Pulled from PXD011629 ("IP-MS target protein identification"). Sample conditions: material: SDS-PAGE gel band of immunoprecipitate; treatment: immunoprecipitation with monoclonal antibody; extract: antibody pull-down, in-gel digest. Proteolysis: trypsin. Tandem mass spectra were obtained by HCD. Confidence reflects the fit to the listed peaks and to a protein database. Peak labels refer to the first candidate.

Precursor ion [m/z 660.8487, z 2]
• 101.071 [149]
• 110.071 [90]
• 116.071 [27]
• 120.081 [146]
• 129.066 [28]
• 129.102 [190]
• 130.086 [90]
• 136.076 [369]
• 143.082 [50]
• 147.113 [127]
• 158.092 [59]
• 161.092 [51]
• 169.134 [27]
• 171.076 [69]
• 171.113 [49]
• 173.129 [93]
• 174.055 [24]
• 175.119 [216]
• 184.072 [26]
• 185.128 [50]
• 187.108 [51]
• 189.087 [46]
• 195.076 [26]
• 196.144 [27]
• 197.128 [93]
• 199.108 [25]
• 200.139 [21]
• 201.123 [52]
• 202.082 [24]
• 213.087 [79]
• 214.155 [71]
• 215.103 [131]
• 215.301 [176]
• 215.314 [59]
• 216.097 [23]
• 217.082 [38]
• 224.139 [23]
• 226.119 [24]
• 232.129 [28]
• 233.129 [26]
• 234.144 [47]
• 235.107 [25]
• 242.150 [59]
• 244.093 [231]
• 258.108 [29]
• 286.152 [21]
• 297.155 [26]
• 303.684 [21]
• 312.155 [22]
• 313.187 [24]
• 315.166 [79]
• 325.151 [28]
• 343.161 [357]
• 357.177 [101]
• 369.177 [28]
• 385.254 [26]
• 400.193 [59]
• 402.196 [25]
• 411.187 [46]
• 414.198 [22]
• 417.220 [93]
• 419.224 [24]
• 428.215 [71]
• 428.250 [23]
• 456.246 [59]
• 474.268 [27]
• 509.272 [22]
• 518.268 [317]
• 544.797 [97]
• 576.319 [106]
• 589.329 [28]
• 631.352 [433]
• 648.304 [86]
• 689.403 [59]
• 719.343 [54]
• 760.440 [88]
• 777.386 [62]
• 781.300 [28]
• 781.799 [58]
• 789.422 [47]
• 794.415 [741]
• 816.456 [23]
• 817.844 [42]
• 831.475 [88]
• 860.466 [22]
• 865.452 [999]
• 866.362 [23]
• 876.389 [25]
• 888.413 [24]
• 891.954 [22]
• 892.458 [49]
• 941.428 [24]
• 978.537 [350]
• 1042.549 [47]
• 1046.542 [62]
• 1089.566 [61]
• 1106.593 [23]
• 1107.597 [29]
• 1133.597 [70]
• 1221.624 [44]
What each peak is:
175.12  y1+
794.42  y7+
865.45  y8+
978.54  y9+
244.09  b2+
343.16  b3+
456.25  b4+
158.09  y1-NH3+
777.39  y7-NH3+
325.15  b3-H2O+
509.27  b5-H2O+
216.10  a2+
315.17  a3+
428.25  a4+
402.20  internal TDGK
101.07  immonium Q
120.08  immonium F
Top candidate: DQVLAFTDGKAR (90%)
PTMs: none | Molecular formula: C57H93N17O19 | Monoisotopic mass: 1319.6834 Da | Bonds covered: 5 of 11 | Protein match: UDP-Glycosyltransferase superfamily protein (LOC103638977, A0A804R7Y4) | Residues: 2-13 | Protein's organism: Zea mays
Looks chimeric with: STSGGTAALGC[Carbamidomethyl]LVK (2+, m/z 661.34): y1+ 147.11, b2+ 189.09, y5+ 576.32, y6+ 689.40, y7+ 760.44, y8+ 831.48, y12+ 1133.60